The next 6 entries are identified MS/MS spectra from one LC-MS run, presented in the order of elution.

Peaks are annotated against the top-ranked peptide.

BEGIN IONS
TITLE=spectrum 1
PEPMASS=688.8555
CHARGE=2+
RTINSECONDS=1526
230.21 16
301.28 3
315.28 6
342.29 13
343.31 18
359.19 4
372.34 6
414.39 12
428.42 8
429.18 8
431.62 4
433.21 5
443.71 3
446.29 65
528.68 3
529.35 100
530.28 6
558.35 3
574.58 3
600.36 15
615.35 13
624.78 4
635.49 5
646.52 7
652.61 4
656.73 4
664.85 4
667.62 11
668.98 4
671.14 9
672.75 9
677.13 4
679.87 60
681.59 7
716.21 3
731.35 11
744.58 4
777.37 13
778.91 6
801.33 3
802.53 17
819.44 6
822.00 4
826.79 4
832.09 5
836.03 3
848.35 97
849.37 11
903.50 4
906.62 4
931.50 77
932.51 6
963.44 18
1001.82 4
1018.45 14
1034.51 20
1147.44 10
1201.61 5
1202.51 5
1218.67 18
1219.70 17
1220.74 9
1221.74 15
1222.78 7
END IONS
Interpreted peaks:
  315.28 a1
  342.29 y3-NH3
  343.31 b1
  359.19 y3
  414.39 b2
  446.29 y4
  529.35 b3
  530.28 b3 M+1
  558.35 y5-NH3
  600.36 b4
  679.87 precursor-H2O++
  731.35 b5
  777.37 y7
  802.53 b6
  848.35 y8
  849.37 y8 M+1
  903.50 a7
  931.50 b7
  932.51 b7 M+1
  963.44 y9
  1018.45 b8
  1034.51 y10
  1202.51 b10
Rank 1: (tmt)-LADAMAESPSR
Conf.: near certain
Modified residues: a TMT 6/10/11-plex tag on the N-terminus
Precursor error: -0.3 ppm
Backbone bonds with an ion: 9 of 10
Residues the ladder does not order: P9-S10

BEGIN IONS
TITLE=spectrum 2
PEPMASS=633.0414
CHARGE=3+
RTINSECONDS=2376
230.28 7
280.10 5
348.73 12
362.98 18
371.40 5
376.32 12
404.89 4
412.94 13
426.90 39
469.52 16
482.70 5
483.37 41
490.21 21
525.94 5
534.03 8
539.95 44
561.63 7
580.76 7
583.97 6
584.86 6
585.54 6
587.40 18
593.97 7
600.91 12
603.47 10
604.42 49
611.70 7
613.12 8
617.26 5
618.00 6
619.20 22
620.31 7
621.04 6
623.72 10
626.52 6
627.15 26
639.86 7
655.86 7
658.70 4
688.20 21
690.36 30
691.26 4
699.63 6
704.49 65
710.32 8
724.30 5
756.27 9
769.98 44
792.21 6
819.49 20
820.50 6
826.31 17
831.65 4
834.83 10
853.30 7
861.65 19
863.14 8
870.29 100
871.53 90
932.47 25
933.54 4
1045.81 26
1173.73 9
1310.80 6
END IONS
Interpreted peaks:
  362.98 b2++
  426.90 b3++ or b7+++
  483.37 b4++
  490.21 y4
  539.95 b5++
  587.40 b1 or y10++
  604.42 b6++
  619.20 y5
  620.31 y5 M+1
  627.15 precursor-H2O+++
  639.86 b7++
  655.86 y11++
  690.36 y6
  691.26 y6 M+1
  704.49 b8++
  724.30 b2
  769.98 b9++
  819.49 y7
  820.50 y7 M+1
  826.31 b10++
  932.47 y8
  933.54 y8 M+1
  1173.73 y10
  1310.80 y11
Rank 1: (tmt)-K(tmt)HQLLEAEMLAR
Conf.: near certain
Modified residues: a TMT 6/10/11-plex tag on the N-terminus and a TMT 6/10/11-plex tag on K1
Precursor error: +0.2 ppm
Backbone bonds with an ion: 9 of 11
Residues the ladder does not order: Q3-L4, A11-R12

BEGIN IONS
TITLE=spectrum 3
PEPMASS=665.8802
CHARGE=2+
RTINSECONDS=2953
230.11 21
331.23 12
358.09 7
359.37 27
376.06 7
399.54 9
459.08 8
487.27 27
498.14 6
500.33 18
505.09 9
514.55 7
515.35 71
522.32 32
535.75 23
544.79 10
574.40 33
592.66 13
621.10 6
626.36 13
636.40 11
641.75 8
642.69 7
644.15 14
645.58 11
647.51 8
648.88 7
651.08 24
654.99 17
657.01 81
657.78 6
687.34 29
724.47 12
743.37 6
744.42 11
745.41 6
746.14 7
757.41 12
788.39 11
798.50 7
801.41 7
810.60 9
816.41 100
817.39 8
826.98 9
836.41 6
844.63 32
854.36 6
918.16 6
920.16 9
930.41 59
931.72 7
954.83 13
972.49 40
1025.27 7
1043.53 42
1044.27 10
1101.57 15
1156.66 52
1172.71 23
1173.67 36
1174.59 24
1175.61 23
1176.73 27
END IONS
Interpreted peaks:
  331.23 a1
  487.27 b2
  515.35 y4
  574.40 b3
  626.36 y5-H2O
  657.01 precursor-H2O++
  687.34 b4
  757.41 y6
  788.39 a5
  798.50 b5-H2O
  816.41 b5
  817.39 b5 M+1
  844.63 y7
  930.41 b6
  972.49 y8
  1043.53 b7
  1156.66 b8
Rank 1: (tmt)-EQSLENLIR
Conf.: near certain
Modified residues: a TMT 6/10/11-plex tag on the N-terminus
Precursor error: +0.2 ppm
Backbone bonds with an ion: 8 of 8
Residues the ladder does not order: none

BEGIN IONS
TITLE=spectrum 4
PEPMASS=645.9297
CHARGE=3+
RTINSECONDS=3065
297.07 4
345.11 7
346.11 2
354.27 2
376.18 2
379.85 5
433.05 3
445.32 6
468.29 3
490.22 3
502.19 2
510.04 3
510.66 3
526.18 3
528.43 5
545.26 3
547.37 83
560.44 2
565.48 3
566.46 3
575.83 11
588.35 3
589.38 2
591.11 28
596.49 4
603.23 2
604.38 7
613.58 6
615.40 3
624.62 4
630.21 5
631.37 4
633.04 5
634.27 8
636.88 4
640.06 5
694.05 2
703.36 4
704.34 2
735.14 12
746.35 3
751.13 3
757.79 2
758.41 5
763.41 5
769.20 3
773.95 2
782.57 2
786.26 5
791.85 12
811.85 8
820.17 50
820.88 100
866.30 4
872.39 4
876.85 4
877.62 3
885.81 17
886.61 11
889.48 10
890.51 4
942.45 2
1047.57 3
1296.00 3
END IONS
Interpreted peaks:
  297.07 y2
  345.11 b1
  354.27 y3
  468.29 y5
  575.83 b10++
  604.38 b11++
  630.21 b4
  735.14 b14++
  758.41 b6
  763.41 b15++
  786.26 y9
  791.85 b16++
  820.17 b17++
  885.81 b18++
  889.48 b7
  890.51 b7 M+1
Rank 1: (tmt)-DPGMGAMGGM(ox)GGGM(ox)GGGMF
Conf.: very likely
Modified residues: a TMT 6/10/11-plex tag on the N-terminus, oxidation on M10 and oxidation on M14
Precursor error: +0.9 ppm
Backbone bonds with an ion: 11 of 18
Residues the ladder does not order: P2-M4, G5-A6, G8-M10, G12-M14

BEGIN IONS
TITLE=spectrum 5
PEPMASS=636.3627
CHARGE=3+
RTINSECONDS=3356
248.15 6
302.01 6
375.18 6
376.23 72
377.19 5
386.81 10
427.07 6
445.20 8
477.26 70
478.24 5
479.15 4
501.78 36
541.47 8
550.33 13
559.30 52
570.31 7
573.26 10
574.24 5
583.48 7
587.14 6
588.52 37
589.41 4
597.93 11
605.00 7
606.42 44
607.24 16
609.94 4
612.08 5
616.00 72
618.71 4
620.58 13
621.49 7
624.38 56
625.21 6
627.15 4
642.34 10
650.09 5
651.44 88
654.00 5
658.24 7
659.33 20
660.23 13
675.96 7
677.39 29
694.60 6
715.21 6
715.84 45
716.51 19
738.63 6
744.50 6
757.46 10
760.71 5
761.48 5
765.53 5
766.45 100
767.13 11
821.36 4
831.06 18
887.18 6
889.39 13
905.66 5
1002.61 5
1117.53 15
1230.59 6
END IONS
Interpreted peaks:
  376.23 y1
  377.19 y1 M+1
  477.26 y2
  478.24 y2 M+1
  501.78 b7++
  550.33 b8-H2O++
  559.30 b8++
  573.26 b3
  574.24 b3 M+1
  606.42 y3
  607.24 y3 M+1
  616.00 b9++
  624.38 y9++
  642.34 b4-H2O or b10-H2O++
  651.44 b10++
  677.39 y4
  715.84 b11++
  757.46 b12-H2O++
  766.45 b12++
  889.39 b6
  1002.61 b7
  1117.53 b8
  1230.59 b9
Rank 1: (tmt)-ETLSTQLDLAETK(tmt)
Conf.: near certain
Modified residues: a TMT 6/10/11-plex tag on the N-terminus and a TMT 6/10/11-plex tag on K13
Precursor error: -0.1 ppm
Backbone bonds with an ion: 9 of 12
Residues the ladder does not order: E1-L3, T5-Q6

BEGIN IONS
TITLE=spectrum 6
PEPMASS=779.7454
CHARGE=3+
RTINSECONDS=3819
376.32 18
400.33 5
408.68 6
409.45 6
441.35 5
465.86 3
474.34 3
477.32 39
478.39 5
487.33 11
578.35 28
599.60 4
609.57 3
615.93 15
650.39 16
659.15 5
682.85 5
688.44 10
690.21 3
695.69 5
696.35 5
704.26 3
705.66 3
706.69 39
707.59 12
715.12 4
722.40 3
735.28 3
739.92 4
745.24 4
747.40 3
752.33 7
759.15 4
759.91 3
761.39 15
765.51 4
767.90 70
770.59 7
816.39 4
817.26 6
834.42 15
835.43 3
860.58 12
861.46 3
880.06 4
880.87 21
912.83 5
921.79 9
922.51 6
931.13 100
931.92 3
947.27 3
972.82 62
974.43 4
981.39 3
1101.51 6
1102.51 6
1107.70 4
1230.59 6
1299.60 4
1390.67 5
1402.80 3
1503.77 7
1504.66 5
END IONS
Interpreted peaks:
  376.32 y1
  474.34 y6++
  477.32 y2
  478.39 y2 M+1
  487.33 b6++ or b2-H2O
  578.35 y3
  615.93 b8++
  682.85 y9++
  688.44 y4-H2O
  747.40 b4
  752.33 b10++
  834.42 y5
  835.43 y5 M+1
  860.58 b5
  861.46 b5 M+1
  880.87 b12++
  921.79 b13-H2O++
  931.13 b13++
  972.82 b14-H2O++
  1101.51 b7
  1107.70 y7
  1230.59 b8
  1390.67 b9
  1503.77 b10
  1504.66 b10 M+1
Rank 1: (tmt)-DC(cam)ELLLQEC(cam)IQQTTK(tmt)
Conf.: near certain
Modified residues: a TMT 6/10/11-plex tag on the N-terminus, carbamidomethylation on C2, carbamidomethylation on C9 and a TMT 6/10/11-plex tag on K15
Precursor error: +0.9 ppm
Backbone bonds with an ion: 10 of 14
Residues the ladder does not order: D1-L4

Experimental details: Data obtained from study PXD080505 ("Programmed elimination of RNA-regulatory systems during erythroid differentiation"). The study covers Homo sapiens and Mus musculus. Recorded for this sample: material: sorted blood reticulocytes; method: TMT multiplexed, SPS-MS3 with FAIMS; fraction: BPRP fraction 12. The digesting enzyme was trypsin. Frag. method: CID. Expect fragment mass errors of up to 0.5 m/z.